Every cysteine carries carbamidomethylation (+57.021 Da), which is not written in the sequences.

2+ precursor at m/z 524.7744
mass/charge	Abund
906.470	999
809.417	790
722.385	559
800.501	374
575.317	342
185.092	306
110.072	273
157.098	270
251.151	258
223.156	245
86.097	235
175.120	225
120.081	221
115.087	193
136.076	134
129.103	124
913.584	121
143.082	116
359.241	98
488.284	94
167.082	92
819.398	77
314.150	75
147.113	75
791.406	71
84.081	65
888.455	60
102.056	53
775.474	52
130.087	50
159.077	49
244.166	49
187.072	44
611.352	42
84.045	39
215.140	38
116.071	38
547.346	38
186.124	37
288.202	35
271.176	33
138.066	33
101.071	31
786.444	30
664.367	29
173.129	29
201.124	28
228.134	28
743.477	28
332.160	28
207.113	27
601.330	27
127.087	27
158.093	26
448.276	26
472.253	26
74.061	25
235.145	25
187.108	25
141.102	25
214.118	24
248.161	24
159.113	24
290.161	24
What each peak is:
84.045	immonium E-H2O
86.097	immonium L/I
102.056	immonium E
115.087	a2+
120.081	immonium F
143.082	b2+
157.098	PS-CO internal
158.093	y1-NH3+
167.082	PS-H2O internal
175.120	y1+
185.092	PS internal
271.176	y2-NH3+
288.202	y2+
314.150	PSF-H2O internal
332.160	PSF internal
359.241	y3+
488.284	y4+
575.317	y5+
722.385	y6+
791.406	y7-H2O+
809.417	y7+
888.455	y8-H2O+
906.470	y8+
Interpretation: AAPSFSEALR
Chance of being right: 0.99
PTMs: none
Elemental formula: C46H73N13O15
Theoretical neutral mass: 1047.5349 Da
Precursor mass error: -0.6 ppm
Explained intensity: 64%
Protein: Enolase (SMACR_00379, A0A8S8ZQ61)
Organism: Sordaria macrospora
Neutral mass: 1047.534 Da
Specificity: one end was not made by the enzyme
Order not shown by the fragments: none

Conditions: The sample analysed here came from Sordaria macrospora. The sample: material: mycelium; medium: Sordaria Westergaard's medium with 50 nM biotin and 40 mg/L arginine; time: 4 days growth; treatment: biotin boost 10 µM, 30 min; extract: biotin affinity purification (Strep-Tactin). Proteins were proteolysed with trypsin. MS/MS acquired on Q Exactive HF. Peaks come from MaxQuant's processed lists, in which most multiply charged fragments are given as 1+.